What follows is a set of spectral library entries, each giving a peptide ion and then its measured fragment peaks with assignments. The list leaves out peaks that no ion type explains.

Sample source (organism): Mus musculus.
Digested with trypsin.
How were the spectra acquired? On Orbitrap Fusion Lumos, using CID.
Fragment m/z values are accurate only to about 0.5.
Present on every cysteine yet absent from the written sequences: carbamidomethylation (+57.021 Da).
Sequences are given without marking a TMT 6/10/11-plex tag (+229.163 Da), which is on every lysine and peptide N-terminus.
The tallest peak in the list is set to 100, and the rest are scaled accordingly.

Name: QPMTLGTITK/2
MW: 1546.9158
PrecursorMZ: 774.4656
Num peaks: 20
330.3 13 a(1)
358.3 33 b(1) or y(1)-H2O
376.3 9 y(1)
477.3 13 y(2)
586.3 7 b(3)
587.3 3 b(3) iso1
590.5 6 y(3)
596.0 4 y(9)^2
687.4 10 b(4)
691.4 6 y(4)
748.5 22 y(5)
765.7 38 p-H2O^2
800.5 8 b(5)
857.4 3 b(6)
861.5 9 y(6)
958.4 5 b(7)
962.6 8 y(7)
1071.6 4 b(8)
1093.7 2 y(8)
1190.9 100 y(9)
Probability: 0.99

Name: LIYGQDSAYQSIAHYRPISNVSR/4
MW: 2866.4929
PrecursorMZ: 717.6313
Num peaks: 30
343.3 6 b(1)
456.4 23 b(2)
503.9 11 b(7)^2
546.6 15 y(9)^2
597.9 22 y(15)^3
615.1 29 y(10)^2
619.4 31 b(3)
620.5 13 b(3) iso1
650.6 61 y(11)^2 or y(17)^3
675.3 13 y(6)
676.4 17 b(4)
689.0 12 y(18)^3
699.6 18 b(16)^3
707.1 33 y(12)^2
750.7 85 y(13)^2
772.6 11 y(7)
804.4 11 b(5)
805.3 7 b(5) iso1
814.6 100 y(14)^2
896.3 98 y(15)^2
919.5 11 b(6)
931.8 36 y(16)^2
975.3 24 y(17)^2
988.5 6 b(7)-H2O
1006.5 6 b(7)
1032.8 23 y(18)^2
1059.6 5 b(8)-H2O
1077.6 32 b(8)
1078.7 9 b(8) iso1
1240.6 4 b(9)
Probability: 0.99

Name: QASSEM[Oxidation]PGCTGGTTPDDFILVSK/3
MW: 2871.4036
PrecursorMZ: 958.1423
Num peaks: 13
376.3 38 y(1)
463.3 98 y(2)
562.3 44 y(3)
675.3 50 y(4)
840.7 41 y(14)^2
879.2 100 b(6)
880.3 47 b(6) iso1
949.3 78 y(16)^2
1071.0 38 y(18)^2
1156.4 34 b(20)^2
1249.4 80 b(22)^2
1262.6 81 y(9)
1263.5 64 y(9) iso1
Probability: 0.99

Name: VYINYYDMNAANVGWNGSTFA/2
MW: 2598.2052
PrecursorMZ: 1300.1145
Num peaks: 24
492.2 7 b(2)
596.2 10 y(6)
605.4 8 b(3)
782.2 7 y(7)
822.3 7 y(8)-NH3
839.2 45 y(8)
1045.4 20 b(6)
1052.5 26 y(10)
1053.5 18 y(10) iso1
1123.4 21 y(11)
1124.5 14 y(11) iso1
1160.6 23 b(7)
1161.6 19 b(7) iso1
1194.4 10 y(12)
1195.4 7 y(12) iso1
1273.5 10 b(8)-H2O
1405.6 16 b(9)
1476.7 33 b(10)
1477.7 37 b(10) iso1
1547.8 49 b(11)
1554.8 12 y(15)
1661.9 28 b(12)
1743.8 10 b(13)-NH3
1760.8 100 b(13)
Probability: 0.99

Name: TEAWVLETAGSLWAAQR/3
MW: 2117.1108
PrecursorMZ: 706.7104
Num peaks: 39
303.2 9 y(2) or a(1)
374.2 22 y(3)
445.3 37 y(4)
446.4 3 y(4) iso1
465.3 13 b(6)^2
529.8 15 b(7)^2
571.3 27 b(8)-H2O^2
580.3 17 b(8)^2
606.8 100 b(9)-H2O^2
615.8 21 b(9)^2
631.3 68 y(5)
632.4 6 y(5) iso1
635.3 6 b(10)-H2O^2
644.4 34 b(10)^2
679.0 27 b(11)-H2O^2
687.8 19 b(11)^2
717.2 5 b(4)
726.3 3 y(6)-H2O
735.3 81 b(12)-H2O^2
744.3 32 y(6)
745.2 4 y(6) iso1
816.3 18 b(5)
817.2 3 b(5) iso1
831.3 13 y(7)
837.4 57 b(13)^2
870.3 7 y(8)-H2O
871.4 4 y(8)-H2O iso1
873.0 56 b(14)^2
888.3 43 y(8)
889.5 5 y(8) iso1
908.5 33 b(15)^2
929.3 8 b(6)
941.4 3 y(9)-H2O
959.5 7 y(9)
1058.5 10 b(7)
1060.4 5 y(10)
1171.5 2 y(11)-H2O
1230.6 2 b(9)
1356.7 3 b(11)-H2O
Probability: 0.99

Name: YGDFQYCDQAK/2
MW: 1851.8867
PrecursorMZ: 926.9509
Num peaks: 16
365.2 9 a(1)
376.3 29 y(1)
393.3 10 b(1)
447.2 9 y(2)
450.2 9 b(2)
557.3 15 y(3)-H2O
558.3 26 y(3)-NH3
565.3 100 b(3)
575.4 75 y(3)
690.3 8 y(4)
712.3 11 b(4)
840.3 21 b(5)
850.3 26 y(5)
1013.4 10 y(6)
1278.4 18 b(8)
1288.6 19 y(8)
Probability: 0.99